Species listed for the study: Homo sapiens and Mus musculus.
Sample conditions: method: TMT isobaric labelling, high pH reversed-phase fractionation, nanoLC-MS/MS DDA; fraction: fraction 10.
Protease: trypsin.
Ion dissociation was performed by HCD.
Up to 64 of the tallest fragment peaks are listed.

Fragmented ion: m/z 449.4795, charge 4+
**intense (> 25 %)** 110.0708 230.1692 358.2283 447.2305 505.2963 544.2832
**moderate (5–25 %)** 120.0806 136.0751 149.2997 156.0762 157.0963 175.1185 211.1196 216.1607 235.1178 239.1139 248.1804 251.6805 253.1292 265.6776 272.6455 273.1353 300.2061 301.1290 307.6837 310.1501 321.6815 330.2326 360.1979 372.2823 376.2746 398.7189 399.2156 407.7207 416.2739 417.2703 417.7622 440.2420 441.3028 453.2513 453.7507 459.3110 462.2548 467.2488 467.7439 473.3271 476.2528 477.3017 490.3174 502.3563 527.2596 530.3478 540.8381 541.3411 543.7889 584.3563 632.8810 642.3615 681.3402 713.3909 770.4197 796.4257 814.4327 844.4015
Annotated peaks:
- 110.0708: imm(H)
- 120.0806: imm(F)
- 136.0751: imm(Y)
- 175.1185: y1
- 211.1196: int TH-CO
- 230.1692: intact tag
- 235.1178: int HP
- 239.1139: int TH
- 272.6455: y5++
- 273.1353: int HY-CO
- 301.1290: int HY
- 310.1501: int HAT
- 321.6815: b3++
- 330.2326: a1
- 358.2283: b1
- 360.1979: y3
- 398.7189: b5-H2O++
- 407.7207: b5++
- 447.2305: y4
- 467.2488: b6-H2O++
- 467.7439: b6-NH3++
- 476.2528: b6++
- 477.3017: a2
- 505.2963: b2
- 527.2596: y5-NH3
- 544.2832: y5
- 642.3615: b3
- 681.3402: y6
- 713.3909: b4
- 796.4257: b5-H2O
- 814.4327: b5
- 844.4015: y7
Putative peptide: (tmt)-QFHATHYHPSNAR
Confidence: 0.99
Could also be: none close
PTMs: a TMT 6/10/11-plex tag on the N-terminus
Elemental formula: C77[13C]4H116N25[15N]O21
Matched intensity: 63%
Backbone bonds with an ion: 11 of 12